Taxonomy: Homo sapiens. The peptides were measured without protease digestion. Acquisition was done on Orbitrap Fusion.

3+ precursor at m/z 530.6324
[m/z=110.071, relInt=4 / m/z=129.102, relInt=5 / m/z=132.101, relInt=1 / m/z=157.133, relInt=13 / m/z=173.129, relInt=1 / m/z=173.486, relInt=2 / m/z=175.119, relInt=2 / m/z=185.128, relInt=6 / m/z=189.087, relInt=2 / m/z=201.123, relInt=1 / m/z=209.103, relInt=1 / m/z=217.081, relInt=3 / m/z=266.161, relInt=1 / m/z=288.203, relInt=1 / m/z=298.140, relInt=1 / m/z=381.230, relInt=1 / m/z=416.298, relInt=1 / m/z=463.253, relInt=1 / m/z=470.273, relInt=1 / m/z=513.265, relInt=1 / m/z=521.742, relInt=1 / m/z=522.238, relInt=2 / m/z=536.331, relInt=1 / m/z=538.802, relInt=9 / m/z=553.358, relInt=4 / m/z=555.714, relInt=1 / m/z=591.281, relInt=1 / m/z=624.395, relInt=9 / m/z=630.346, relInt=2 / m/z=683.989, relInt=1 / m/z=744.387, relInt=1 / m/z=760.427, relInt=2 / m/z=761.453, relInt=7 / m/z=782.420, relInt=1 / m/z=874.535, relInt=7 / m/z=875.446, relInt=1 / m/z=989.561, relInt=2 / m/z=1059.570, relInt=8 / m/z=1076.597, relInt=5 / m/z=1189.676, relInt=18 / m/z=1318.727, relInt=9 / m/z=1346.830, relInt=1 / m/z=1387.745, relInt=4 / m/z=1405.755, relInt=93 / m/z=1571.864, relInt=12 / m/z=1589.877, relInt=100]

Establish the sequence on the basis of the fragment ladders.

From precursor m/z 530.6324 and charge 3+, the neutral mass comes to 1588.875 Da.

Reading from the C-terminal end, the y series starts at water plus a proton (19.018):
y1 175.119: +156.101 = R
y2 288.203: +113.084 = L/I
y3 416.298: +128.095 = K
y4 553.358: +137.060 = H
y5 624.395: +71.037 = A
y6 761.453: +137.058 = H
y7 874.535: +113.082 = L/I
y8 989.561: +115.026 = D
y9 1076.597: +87.036 = S
y10 1189.676: +113.079 = L/I
y11 1318.727: +129.051 = E
y12 1405.755: +87.028 = S
MH+ - last y ion: 184.13 = maybe A + L/I; order not shown

These singly charged ions give only part of the sequence: (184.13 Da)SELSDLHAHKLR. L is written for L/I.

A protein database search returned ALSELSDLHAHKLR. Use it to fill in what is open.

Gap 184.13 -> AL (184.121)
Calculated mass 1588.869 Da; observed 1588.875 Da.

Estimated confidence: very high, 99%
Fragment ions: 110.071 Imm-H, 157.133 a2, 173.129 internal LS-CO, 175.119 y1, 185.128 b2, 189.087 internal SE-CO, 201.123 internal LS, 209.103 internal HA, 217.081 internal SE, 266.161 internal HK, 288.203 y2, 381.230 y6^2, 416.298 y3, 536.331 y4-NH3, 538.802 y9^2, 553.358 y4, 624.395 y5, 761.453 y6, 874.535 y7, 989.561 y8, 1059.570 y9-NH3, 1076.597 y9, 1189.676 y10, 1318.727 y11, 1387.745 y12-H2O, 1405.755 y12, 1589.877 prec